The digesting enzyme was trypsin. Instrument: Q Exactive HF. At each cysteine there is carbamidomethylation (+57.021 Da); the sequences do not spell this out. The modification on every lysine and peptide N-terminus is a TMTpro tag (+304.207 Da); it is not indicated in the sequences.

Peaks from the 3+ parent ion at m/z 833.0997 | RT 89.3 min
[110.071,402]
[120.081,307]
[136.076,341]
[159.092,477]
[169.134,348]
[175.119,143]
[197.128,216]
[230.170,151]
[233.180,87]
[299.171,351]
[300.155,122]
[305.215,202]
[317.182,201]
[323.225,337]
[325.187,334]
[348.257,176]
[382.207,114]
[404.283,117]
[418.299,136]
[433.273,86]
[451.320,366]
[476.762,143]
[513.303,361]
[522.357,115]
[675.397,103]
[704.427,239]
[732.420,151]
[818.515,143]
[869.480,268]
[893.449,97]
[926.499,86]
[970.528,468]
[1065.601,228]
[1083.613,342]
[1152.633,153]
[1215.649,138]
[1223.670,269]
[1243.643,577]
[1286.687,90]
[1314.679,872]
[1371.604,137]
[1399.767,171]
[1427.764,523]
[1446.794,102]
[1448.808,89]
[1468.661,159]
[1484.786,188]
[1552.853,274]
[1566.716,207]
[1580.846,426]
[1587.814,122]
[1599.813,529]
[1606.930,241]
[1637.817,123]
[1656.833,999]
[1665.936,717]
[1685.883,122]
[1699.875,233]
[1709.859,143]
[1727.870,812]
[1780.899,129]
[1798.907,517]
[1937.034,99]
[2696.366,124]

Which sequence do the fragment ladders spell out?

At charge 3+, a precursor m/z of 833.0997 gives a neutral mass of 2496.277 Da.

Stepping through the b ions from the N-terminus, beginning from a proton (1.007):
b1 433.273: +432.266 = Q with the terminal +304.21
b3 675.397: +242.124 = possibly E + L/I (order not shown)
b4 732.420: +57.023 = G
b5 869.480: +137.060 = H
b6 970.528: +101.048 = T
b7 1083.613: +113.085 = L/I
b8 1243.643: +160.030 = C(+57.02)
b9 1314.679: +71.036 = A
b10 1427.764: +113.085 = L/I
b11 1484.786: +57.022 = G
b12 1599.813: +115.027 = D
b13 1656.833: +57.020 = G
b14 1727.870: +71.037 = A
b15 1798.907: +71.037 = A
MH+ less water exceeds the last b ion by 680.37, corresponding to a gap of unknown composition

So far the sequence reads Q[242.124]GHTLCALGDGAA[680.37], with masses in place of the unread parts. Mass does not tell L from I, so L stands for either.

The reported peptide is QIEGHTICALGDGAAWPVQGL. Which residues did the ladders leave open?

Gap 242.124 -> IE (242.127)
Gap 680.37 -> WPVQGL (680.365)
The whole peptide comes to 2496.276 Da, against 2496.277 measured.

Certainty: firm
Peak assignments: 1656.833: b13 | 1314.679: b9 | 1727.870: b14 | 1243.643: b8 | 1599.813: b12 | 1427.764: b10 | 1798.907: b15 | 159.092: imm(W) | 970.528: b6 | 110.071: imm(H) | 513.303: y5 | 299.171: y3-H2O | 169.134: internal-PV-CO | 1083.613: b7 | 325.187: internal-PVQ | 869.480: b5 | 704.427: a4 | 1699.875: a14 | 1065.601: b7-H2O | 197.128: internal-PV | 305.215: intact tag | 317.182: y3 | 1484.786: b11 | 1399.767: a10 | 732.420: b4 | 476.762: b6-H2O++ | 1709.859: b14-H2O | 1215.649: a8 | 1780.899: b15-H2O | 300.155: y3-NH3 | 382.207: internal-PVQG | 675.397: b3 | 1286.687: a9 | 433.273: b1